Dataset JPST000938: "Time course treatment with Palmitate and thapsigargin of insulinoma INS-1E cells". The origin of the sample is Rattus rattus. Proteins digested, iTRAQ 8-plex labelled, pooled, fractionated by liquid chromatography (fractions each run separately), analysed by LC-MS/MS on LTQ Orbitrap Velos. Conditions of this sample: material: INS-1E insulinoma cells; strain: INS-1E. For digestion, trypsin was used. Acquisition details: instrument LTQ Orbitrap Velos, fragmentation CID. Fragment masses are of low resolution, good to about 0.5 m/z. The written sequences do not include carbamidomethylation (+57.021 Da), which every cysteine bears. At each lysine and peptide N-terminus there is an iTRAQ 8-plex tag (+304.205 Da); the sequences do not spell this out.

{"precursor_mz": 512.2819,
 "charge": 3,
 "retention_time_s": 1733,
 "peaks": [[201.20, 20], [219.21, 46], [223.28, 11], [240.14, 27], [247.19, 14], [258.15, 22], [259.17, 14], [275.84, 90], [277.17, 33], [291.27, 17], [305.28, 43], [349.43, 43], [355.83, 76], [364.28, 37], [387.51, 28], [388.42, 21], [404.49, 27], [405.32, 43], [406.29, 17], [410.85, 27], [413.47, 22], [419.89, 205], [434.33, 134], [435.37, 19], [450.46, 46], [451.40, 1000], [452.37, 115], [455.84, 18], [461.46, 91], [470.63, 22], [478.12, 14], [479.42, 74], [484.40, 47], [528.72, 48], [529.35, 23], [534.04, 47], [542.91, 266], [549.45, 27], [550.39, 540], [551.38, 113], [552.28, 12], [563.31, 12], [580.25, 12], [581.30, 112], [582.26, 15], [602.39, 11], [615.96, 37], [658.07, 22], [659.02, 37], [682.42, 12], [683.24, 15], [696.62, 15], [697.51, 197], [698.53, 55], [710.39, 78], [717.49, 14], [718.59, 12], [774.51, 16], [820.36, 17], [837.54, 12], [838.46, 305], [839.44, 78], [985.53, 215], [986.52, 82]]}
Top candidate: EM(+15.99)EQFVK
Estimated probability: 99%
Modifications: oxidation on M2; Chemical formula: C54[13C]14H111N15[15N]2O20S; Precursor mass error: -5.4 ppm; Share of listed intensity explained: 69%; Bond coverage: 6 of 6
Identified fragments:
275.84: y2++
349.43: y3++
410.85: b4-H2O++
413.47: y4++
419.89: b4++
434.33: b1
435.37: b1 isotope
451.40: y1
452.37: y1 isotope
484.40: b5-H2O++
550.39: y2
581.30: b2
582.26: b2 isotope
697.51: y3
698.53: y3 isotope
710.39: b3
838.46: b4
839.44: b4 isotope
985.53: b5
986.52: b5 isotope